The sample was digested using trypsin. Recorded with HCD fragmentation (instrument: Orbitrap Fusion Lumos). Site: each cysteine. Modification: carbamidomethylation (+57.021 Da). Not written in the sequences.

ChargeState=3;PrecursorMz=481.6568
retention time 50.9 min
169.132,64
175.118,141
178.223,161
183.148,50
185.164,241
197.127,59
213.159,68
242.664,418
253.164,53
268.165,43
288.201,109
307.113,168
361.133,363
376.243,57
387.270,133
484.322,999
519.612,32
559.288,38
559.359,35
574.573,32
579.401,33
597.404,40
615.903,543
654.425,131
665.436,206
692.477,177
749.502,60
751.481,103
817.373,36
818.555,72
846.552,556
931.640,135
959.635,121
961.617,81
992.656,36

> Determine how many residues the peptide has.
Length: 13 residues.

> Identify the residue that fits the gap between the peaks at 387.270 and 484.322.
The difference is 97.052, which corresponds to proline (P), residue mass 97.053.

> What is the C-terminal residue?
Arginine, written R.

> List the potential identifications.
- LVLRPLPGLPVIR | confident

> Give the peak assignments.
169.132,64 int(PV-CO)
175.118,141 y1
178.223,161 unknown
183.148,50 unknown
185.164,241 a2
197.127,59 int(PV)
213.159,68 b2
242.664,418 y4^2
253.164,53 unknown
268.165,43 int(LPG)
288.201,109 y2
307.113,168 unknown
361.133,363 unknown
376.243,57 y7^2
387.270,133 y3
484.322,999 y4
519.612,32 unknown
559.288,38 unknown
559.359,35 y10^2
574.573,32 unknown
579.401,33 unknown
597.404,40 y5
615.903,543 y11^2
654.425,131 y6
665.436,206 y12^2
692.477,177 b6
749.502,60 unknown
751.481,103 y7
817.373,36 unknown
818.555,72 a8
846.552,556 b8
931.640,135 a9
959.635,121 b9
961.617,81 y9
992.656,36 unknown

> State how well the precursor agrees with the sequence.
Compared with the calculated m/z (481.6572), the error amounts to -0.8 ppm.

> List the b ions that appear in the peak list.
b2, b6, b8 and b9.

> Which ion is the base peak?
Ion: y4. m/z: 484.322. Corresponds to the last 4 residues (PVIR), charge 1+.

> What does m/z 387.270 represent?
Peak at m/z 387.270, assigned y3: the last 3 residues (VIR), charge 1+.